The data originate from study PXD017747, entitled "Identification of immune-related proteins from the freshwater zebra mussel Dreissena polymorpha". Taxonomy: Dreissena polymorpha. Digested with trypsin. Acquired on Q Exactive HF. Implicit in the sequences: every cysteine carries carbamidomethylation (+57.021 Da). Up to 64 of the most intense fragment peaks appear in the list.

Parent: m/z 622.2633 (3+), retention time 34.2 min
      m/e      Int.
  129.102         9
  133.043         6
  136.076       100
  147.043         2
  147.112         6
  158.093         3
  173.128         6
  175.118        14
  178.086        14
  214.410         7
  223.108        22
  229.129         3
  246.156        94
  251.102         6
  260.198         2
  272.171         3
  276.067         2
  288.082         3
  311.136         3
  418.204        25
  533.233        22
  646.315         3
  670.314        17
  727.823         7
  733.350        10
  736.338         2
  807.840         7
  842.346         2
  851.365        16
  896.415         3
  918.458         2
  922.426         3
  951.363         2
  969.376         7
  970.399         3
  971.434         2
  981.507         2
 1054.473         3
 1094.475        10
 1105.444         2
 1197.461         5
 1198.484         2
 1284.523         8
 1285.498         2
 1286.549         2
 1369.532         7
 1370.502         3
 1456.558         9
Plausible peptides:
1. YSCDERTGYSIDGDAR (0.99)
Calculated mass: 1863.7694 Da
Share of listed intensity explained: 76%
Backbone bonds with an ion: 12 of 15
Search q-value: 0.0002
Measured neutral mass: 1863.768 Da
Peak annotations: 175.118 is y1 +R; 246.156 is y2 +A; 418.204 is y4 +GD; 533.233 is y5 +D; 646.315 is y6 +I; 733.350 is y7 +S; 896.415 is y8 +Y; 1054.473 is y10 +TG; 670.314 is y12++ +ER; 727.823 is y13++ +D; 807.840 is y14++ +C; 851.365 is y15++ +S; 251.102 is b2 +YS; 969.376 is b8; 158.093 is y1-NH3; 229.129 is y2-NH3; 842.346 is y15-H2O++; 951.363 is b8-H2O; 223.108 is a2; 276.067 is CD internal; 288.082 is DGD internal; 133.043 is immonium C(cam); 136.076 is immonium Y